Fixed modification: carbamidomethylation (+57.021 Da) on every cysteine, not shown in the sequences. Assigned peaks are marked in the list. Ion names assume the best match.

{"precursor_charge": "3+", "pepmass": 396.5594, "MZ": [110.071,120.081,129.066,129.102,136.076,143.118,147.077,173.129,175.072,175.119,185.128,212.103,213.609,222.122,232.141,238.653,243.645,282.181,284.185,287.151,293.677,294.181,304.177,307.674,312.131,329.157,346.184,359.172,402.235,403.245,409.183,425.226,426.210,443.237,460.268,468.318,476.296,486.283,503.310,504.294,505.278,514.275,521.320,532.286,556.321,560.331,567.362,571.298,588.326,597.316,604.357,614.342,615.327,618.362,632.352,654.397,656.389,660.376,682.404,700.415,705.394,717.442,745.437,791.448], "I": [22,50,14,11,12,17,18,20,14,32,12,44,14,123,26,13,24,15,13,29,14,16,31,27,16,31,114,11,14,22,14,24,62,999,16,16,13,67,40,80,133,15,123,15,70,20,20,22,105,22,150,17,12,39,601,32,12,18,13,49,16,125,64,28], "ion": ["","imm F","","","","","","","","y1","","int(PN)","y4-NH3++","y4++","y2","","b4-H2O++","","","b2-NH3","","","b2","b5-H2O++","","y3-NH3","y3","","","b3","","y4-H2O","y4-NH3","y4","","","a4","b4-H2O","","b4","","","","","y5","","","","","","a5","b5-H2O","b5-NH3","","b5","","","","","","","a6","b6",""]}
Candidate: FRVTQLPNGR
How sure: 99%
Calculated mass: 1186.6571 Da; Protein: Programmed cell death protein 1 (PDCD1, Q15116)

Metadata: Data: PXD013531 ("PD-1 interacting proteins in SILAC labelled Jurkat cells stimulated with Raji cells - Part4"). The sample comes from Homo sapiens. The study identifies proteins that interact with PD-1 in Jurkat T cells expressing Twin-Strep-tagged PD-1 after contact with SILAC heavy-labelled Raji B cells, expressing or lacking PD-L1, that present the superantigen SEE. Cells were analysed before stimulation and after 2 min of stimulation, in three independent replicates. Recorded for this sample: strain: Jurkat T cells with heavy-labelled Raji B cells; material: PD-1-OST affinity-purified complexes from cell lysate; extract: Strep-Tactin affinity purification. Protease: trypsin. The instrument used was Orbitrap Fusion Lumos. Fragment m/z values are singly charged equivalents where a charge could be assigned, and as recorded otherwise.